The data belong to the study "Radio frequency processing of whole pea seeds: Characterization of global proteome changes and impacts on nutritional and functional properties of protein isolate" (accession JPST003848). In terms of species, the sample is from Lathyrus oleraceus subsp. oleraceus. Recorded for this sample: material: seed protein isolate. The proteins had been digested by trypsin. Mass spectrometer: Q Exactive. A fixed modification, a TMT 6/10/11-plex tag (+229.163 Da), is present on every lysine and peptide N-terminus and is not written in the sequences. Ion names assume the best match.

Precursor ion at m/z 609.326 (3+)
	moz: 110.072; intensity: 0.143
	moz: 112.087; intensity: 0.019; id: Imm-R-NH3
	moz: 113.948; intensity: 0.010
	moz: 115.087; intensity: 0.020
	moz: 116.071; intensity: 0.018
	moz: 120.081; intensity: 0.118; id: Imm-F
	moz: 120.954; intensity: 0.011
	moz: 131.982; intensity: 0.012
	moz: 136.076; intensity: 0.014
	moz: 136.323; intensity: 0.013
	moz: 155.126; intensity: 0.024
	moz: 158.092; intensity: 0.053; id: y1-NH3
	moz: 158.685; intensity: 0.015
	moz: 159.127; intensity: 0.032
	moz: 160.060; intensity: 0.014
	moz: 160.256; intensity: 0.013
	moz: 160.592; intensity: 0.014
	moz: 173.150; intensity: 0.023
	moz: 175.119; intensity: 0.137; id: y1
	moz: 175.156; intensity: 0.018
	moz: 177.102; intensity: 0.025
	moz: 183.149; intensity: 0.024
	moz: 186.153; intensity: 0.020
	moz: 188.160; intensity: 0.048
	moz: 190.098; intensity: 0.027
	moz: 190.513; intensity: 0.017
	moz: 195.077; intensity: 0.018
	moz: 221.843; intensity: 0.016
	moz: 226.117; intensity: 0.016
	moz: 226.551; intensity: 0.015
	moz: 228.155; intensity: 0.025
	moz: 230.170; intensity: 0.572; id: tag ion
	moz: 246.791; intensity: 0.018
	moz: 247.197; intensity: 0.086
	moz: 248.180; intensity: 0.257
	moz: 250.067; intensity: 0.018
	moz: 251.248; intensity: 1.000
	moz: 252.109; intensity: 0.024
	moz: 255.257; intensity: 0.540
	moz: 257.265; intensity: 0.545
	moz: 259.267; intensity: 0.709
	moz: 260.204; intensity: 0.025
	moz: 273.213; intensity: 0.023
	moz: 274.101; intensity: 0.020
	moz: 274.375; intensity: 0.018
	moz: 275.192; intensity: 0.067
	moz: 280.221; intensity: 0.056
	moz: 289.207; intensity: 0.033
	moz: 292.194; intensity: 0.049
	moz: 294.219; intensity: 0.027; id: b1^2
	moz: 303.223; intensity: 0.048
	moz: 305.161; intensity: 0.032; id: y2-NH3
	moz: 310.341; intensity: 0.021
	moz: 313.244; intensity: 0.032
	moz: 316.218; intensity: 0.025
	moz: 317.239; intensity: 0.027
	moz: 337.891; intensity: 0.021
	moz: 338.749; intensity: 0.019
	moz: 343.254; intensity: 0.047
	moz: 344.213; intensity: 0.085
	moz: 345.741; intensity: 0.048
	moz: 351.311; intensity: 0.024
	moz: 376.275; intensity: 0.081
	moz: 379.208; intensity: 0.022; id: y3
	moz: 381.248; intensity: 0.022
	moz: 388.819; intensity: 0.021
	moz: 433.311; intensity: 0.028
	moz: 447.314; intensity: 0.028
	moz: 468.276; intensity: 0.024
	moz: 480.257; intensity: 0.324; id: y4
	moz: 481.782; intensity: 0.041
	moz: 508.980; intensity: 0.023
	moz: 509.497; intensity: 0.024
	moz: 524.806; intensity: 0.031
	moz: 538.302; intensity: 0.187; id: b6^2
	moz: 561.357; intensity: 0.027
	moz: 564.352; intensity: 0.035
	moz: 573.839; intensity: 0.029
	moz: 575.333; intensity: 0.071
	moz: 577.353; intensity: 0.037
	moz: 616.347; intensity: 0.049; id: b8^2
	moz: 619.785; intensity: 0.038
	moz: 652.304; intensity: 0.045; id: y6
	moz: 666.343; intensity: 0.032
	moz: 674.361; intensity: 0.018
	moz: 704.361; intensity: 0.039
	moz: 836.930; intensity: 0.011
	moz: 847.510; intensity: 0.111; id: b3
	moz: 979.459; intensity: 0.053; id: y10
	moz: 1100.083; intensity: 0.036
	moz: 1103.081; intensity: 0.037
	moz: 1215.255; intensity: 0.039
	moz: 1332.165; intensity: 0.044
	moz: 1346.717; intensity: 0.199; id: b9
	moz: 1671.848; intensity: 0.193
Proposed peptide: KMEGGNVGDTGFR [very high, 99%]
Elemental formula: C72[13C]8H130N20[15N]2O24S
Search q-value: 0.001
From protein: Late embryogenesis abundant protein ECP63-like domain-containing protein (KIW84_062107, A0A9D5A5D8)
Position in protein: 302-314
Organism: Pisum sativum
Order not shown by the fragments: M2-E3, G4-N6, G11-F12